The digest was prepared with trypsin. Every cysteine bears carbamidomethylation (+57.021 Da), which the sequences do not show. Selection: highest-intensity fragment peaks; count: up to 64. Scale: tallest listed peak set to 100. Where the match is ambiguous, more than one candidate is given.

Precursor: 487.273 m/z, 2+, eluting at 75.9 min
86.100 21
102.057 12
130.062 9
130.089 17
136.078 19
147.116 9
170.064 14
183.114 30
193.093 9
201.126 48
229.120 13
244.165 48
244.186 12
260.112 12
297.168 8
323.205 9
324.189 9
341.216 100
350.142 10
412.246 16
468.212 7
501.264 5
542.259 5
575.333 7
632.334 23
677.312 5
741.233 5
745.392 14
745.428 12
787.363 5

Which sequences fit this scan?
{"EVLGYAPPK": "high"}

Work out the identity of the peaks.
- y1, 147.116
- y2, 244.165
- y3, 341.216
- y6, 632.334
- y7, 745.428
- b2, 229.120
- b3-H2O, 324.189
- a1, 102.057
- a2, 201.126
- Y immonium, 136.078

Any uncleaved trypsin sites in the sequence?
Zero missed sites.

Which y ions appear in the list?
y1, y2, y3, y6 and y7.

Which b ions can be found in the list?
b2.